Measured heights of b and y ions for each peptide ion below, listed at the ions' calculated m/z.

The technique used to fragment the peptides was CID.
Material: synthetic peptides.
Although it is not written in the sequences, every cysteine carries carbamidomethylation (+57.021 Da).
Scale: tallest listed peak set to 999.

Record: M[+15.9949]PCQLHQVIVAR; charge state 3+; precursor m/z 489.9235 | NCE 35
175.119 43 y1
245.095 87 b2
246.156 130 y2
343.221 87 y6^2
345.224 434 y3
392.167 217 b6^2
405.126 87 b3
411.751 565 y7^2
456.197 434 b7^2
458.309 782 y4
468.293 217 y8^2
505.731 304 b8^2
532.322 261 y9^2
533.185 87 b4
557.377 565 y5
562.273 87 b9^2
612.338 999 y10^2
646.269 87 b5
647.326 43 b11^2
660.864 999 y11^2
685.436 348 y6
783.328 217 b6

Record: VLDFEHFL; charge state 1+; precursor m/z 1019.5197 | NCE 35
416.229 170 y3
475.255 20 b4
545.272 40 y4
604.298 30 b5
692.340 80 y5
741.357 559 b6
807.367 70 y6
888.425 999 b7
920.451 20 y7

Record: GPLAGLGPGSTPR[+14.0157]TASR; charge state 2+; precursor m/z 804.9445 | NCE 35
262.151 60 y2
268.166 70 b3
333.188 80 y3
339.203 80 b4
396.224 220 b5
434.236 340 y4
445.246 20 y8^2
473.757 70 y9^2
509.308 180 b6
522.283 250 y10^2
550.794 310 y11^2
566.330 200 b7
588.330 80 b13^2
604.353 40 y5
607.336 200 y12^2
635.847 400 y13^2
663.382 150 b8
671.365 549 y14^2
674.373 130 b15^2
701.405 290 y6
717.889 100 b16^2
720.404 120 b9
727.907 300 y15^2
776.434 999 y16^2
889.485 140 y8
908.484 70 b11
946.506 60 y9
1005.536 60 b12
1043.559 260 y10
1100.581 220 y11
1175.653 250 b13
1213.665 40 y12
1270.686 80 y13
1276.701 70 b14
1341.723 30 y14
1347.738 100 b15
1434.770 330 b16
1454.807 30 y15

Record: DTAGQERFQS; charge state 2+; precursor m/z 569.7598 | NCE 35
217.082 50 b2
234.108 30 y2
288.119 20 b3
345.140 40 b4
381.177 60 y3
426.204 10 y7^2
453.209 170 b8^2
461.723 360 y8^2
473.199 90 b5
512.246 20 y9^2
517.239 999 b9^2
537.278 110 y4
602.242 60 b6
666.321 170 y5
758.343 150 b7
794.379 60 y6
851.401 150 y7
905.411 180 b8
922.438 70 y8

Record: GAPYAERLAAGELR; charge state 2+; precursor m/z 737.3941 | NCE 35
288.203 470 y2
389.182 20 b4
417.246 20 y3
429.727 20 b8^2
443.267 170 y8^2
460.219 40 b5
474.267 50 y4
500.764 30 b10^2
529.275 40 b11^2
543.307 60 y10^2
545.304 100 y5
589.262 50 b6
593.796 20 b12^2
616.341 180 y6
624.838 40 y11^2
650.338 90 b13^2
673.365 250 y12^2
708.883 130 y13^2
729.425 370 y7
745.363 30 b7
858.447 60 b8
885.526 60 y8
929.484 110 b9
1000.521 100 b10
1057.542 80 b11
1186.585 999 b12
1299.669 130 b13

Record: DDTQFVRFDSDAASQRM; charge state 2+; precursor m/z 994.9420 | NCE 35
521.250 10 y4
592.287 30 y5
663.324 480 y6
663.784 90 b11^2
699.302 20 b12^2
734.821 20 b13^2
765.362 20 y13^2
778.351 40 y7
829.391 130 y14^2
862.405 40 b7
865.383 330 y8
879.915 999 y15^2
920.416 110 b16^2
937.429 270 y16^2
980.410 30 y9
1009.474 30 b8
1124.501 300 b9
1127.479 50 y10
1211.533 40 b10
1326.560 390 b11
1397.597 10 b12
1468.634 20 b13

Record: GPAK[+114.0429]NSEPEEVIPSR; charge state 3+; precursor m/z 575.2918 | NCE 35
175.119 10 y1
226.119 10 b3
350.703 10 y6^2
359.204 440 y3
399.691 20 b7^2
448.217 30 b8^2
463.751 999 y8^2
468.257 80 b4
472.288 290 y4
512.738 70 b9^2
528.272 20 y9^2
571.356 50 y5
582.299 20 b5
626.794 300 b11^2
628.810 50 y11^2
669.331 60 b6
683.336 280 b12^2
700.399 110 y6
731.862 30 b13^2
749.878 50 y12^2
785.397 30 y13^2
798.374 400 b7
829.441 30 y7
926.494 60 y8
1024.469 20 b9

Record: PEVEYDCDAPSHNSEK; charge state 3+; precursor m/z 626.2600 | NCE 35
227.103 120 b2
276.155 20 y2
307.648 20 y5^2
326.171 70 b3
351.164 20 y6^2
363.187 20 y3
399.691 200 y7^2
435.209 340 y8^2
455.214 100 b4
477.230 50 y4
492.723 30 y9^2
572.738 130 y10^2
614.289 210 y5
618.277 130 b5
700.775 10 b12^2
701.321 80 y6
711.783 240 y12^2
733.304 110 b6
757.796 30 b13^2
776.304 250 y13^2
798.374 370 y7
801.312 20 b14^2
825.839 999 y14^2
865.834 70 b15^2
869.411 80 y8
890.360 210 y15^2
893.335 20 b7
984.438 40 y9
1008.362 240 b8
1079.399 50 b9
1144.469 20 y10

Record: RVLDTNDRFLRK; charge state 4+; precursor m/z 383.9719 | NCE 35
128.592 57 b2^2
147.113 23 y1
185.134 23 b3^2
240.494 299 y5^3
242.648 23 b4^2
256.177 448 b2
278.836 46 y6^3
293.171 23 b5^2
303.214 34 y2
316.851 69 y7^3
350.193 23 b6^2
350.533 999 y8^3
360.237 92 y5^2
369.261 413 b3
373.196 23 b9^3
410.891 46 b10^3
417.751 310 y6^2
426.570 23 y10^3
459.593 34 y11^3
462.925 310 b11^3
474.772 471 y7^2
484.288 459 b4
485.757 149 b8^2
525.296 539 y8^2
559.291 11 b9^2
582.810 425 y9^2
585.336 34 b5
814.405 23 b7

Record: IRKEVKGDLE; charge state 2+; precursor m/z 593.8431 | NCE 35
261.145 60 y2
270.192 30 b2
377.750 80 b6^2
398.287 50 b3
406.261 30 b7^2
433.193 20 y4
463.775 370 b8^2
520.317 999 b9^2
527.330 140 b4
537.301 40 y9^2
561.288 120 y5
626.398 90 b5
660.356 90 y6
754.493 240 b6
789.399 10 y7
811.515 30 b7
917.494 60 y8
926.542 150 b8